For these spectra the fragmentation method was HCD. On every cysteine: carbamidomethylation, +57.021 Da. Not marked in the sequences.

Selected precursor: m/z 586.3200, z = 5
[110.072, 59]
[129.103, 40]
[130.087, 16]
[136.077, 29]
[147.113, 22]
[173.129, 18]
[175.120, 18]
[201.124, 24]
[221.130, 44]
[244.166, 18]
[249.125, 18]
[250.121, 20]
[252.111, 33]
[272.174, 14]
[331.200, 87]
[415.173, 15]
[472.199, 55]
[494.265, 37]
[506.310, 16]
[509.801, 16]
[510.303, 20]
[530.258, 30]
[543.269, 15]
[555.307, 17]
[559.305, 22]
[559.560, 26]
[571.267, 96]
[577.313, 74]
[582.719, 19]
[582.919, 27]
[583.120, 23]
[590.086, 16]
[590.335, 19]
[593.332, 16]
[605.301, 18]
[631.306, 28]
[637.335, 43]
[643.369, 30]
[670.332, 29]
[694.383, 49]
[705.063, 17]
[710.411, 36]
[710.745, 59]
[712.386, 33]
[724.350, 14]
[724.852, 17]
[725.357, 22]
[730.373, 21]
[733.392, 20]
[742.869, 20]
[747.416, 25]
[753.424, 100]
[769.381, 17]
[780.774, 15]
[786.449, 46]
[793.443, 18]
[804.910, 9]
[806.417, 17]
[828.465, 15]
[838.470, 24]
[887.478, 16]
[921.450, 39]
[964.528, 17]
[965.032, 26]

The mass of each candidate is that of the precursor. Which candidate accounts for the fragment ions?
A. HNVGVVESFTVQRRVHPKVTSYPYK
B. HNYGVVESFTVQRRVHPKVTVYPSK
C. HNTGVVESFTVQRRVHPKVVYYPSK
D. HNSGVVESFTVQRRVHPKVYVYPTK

Answer: B, HNYGVVESFTVQRRVHPKVTVYPSK. b and y ions matched in the spectrum: 2 for A, 18 for B, 5 for C and 2 for D.

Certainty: 90%
Peak annotations:
Imm-H: 110.072
y1-H2O: 129.103
y1-NH3: 130.087
Imm-Y: 136.077
y1: 147.113
int TV-CO: 173.129
int TV: 201.124
int FT-CO: 221.130
int FT: 249.125
b2: 252.111
y3: 331.200
b3: 415.173
b4: 472.199
y4: 494.265
y9 2+: 509.801
y9 2+ iso1: 510.303
a5: 543.269
b5: 571.267
p-H2O 5+: 582.719
p-NH3 5+: 582.919
p-NH3 5+ iso1: 583.120
y5: 593.332
b16 3+: 637.335
b6: 670.332
y6: 694.383
y18 3+: 710.411
y18 3+ iso1: 710.745
b18 3+: 712.386
y19 3+: 753.424
y20 3+: 786.449
y7: 793.443
y22 3+: 838.470